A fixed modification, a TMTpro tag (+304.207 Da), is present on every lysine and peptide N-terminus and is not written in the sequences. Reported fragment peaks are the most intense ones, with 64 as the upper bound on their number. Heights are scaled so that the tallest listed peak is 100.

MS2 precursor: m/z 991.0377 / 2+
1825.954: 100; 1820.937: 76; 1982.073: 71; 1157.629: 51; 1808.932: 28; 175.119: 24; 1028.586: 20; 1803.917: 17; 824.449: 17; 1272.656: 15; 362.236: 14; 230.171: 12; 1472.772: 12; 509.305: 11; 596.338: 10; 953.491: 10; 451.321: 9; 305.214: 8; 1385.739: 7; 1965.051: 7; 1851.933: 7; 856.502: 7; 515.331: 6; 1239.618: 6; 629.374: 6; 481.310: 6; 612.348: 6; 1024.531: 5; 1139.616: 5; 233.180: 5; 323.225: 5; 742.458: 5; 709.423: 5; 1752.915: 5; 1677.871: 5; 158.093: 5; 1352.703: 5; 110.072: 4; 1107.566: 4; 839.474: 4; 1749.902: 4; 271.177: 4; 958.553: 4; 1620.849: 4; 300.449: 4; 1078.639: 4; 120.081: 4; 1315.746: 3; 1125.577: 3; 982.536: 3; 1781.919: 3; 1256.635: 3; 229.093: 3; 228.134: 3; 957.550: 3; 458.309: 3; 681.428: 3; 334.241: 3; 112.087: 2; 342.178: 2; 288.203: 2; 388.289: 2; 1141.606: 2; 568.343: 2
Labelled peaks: y1 175.119 | y2 288.203 | y4 458.309 | y5 515.331 | y6 629.374 | y7 742.458 | y8 856.502 | y9 957.550 | y10 1028.586 | y11 1157.629 | y12 1272.656 | y13 1385.739 | y14 1472.772 | b1 362.236 | b2 509.305 | b3 596.338 | b4 709.423 | b5 824.449 | b6 953.491 | b7 1024.531 | b8 1125.577 | b9 1239.618 | b10 1352.703 | y1-NH3 158.093 | y2-NH3 271.177 | y6-NH3 612.348 | y8-NH3 839.474 | y11-H2O 1139.616 | b8-H2O 1107.566 | a1 334.241 | a2 481.310 | a3 568.343 | a4 681.428 | internal NL 228.134 | internal NGG 229.093 | internal NLN 342.178 | imm R-NH3 112.087 | imm F 120.081 | cleaved tag 305.214
Interpretation: GFSLDEATNLNGGLLR (firm)
PTMs: only the fixed ones
Calculated monoisotopic mass: 1980.0601 Da
Precursor mass error: +0.4 ppm
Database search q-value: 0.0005
Neutral mass: 1980.061 Da
Order not fixed by the main ion series: G13-L14

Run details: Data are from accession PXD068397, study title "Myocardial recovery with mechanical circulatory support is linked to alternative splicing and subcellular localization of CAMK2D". Sample organism: Homo sapiens. Proteins were proteolysed with trypsin. The measurements were made on Q Exactive HF-X. Charge deconvolution was applied to those fragments whose charge was readable.